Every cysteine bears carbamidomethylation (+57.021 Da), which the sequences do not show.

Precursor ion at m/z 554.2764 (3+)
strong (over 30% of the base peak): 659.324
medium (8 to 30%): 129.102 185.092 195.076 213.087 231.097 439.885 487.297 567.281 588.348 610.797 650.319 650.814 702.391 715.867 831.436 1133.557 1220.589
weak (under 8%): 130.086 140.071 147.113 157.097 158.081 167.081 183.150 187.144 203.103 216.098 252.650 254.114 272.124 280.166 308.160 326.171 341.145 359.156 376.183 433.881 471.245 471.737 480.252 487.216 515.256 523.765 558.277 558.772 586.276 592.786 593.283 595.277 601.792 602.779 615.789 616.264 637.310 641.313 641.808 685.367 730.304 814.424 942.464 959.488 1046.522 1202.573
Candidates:
1) ETLPSSSQENTPRSK (firm)
Precursor error: +0.6 ppm | Explained intensity: 86%
Peak assignments: 147.11 [y1]; 487.30 [y4]; 588.35 [y5]; 702.39 [y6]; 831.44 [y7]; 959.49 [y8]; 480.25 [y8++]; 1046.52 [y9]; 523.77 [y9++]; 1133.56 [y10]; 567.28 [y10++]; 1220.59 [y11]; 610.80 [y11++]; 659.32 [y12++]; 439.89 [y12+++]; 715.87 [y13++]; 231.10 [b2]; 129.10 [y1-H2O]; 130.09 [y1-NH3]; 685.37 [y6-NH3]; 942.46 [y8-NH3]; 471.25 [y8-H2O++]; 471.74 [y8-NH3++]; 515.26 [y9-NH3++]; 558.28 [y10-H2O++]; 558.77 [y10-NH3++]; 1202.57 [y11-H2O]; 601.79 [y11-H2O++]; 650.32 [y12-H2O++]; 650.81 [y12-NH3++]; 213.09 [b2-H2O]; 326.17 [b3-H2O]; 203.10 [a2]; 157.10 [internal PS-CO]; 167.08 [internal PS-H2O]; 185.09 [internal PS]; 216.10 [internal SQ]; 254.11 [internal PSS-H2O]; 272.12 [internal PSS]; 359.16 [internal PSSS]; 487.22 [internal PSSSQ]

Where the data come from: Tandem mass spectra were obtained by HCD. Material: synthetic peptides.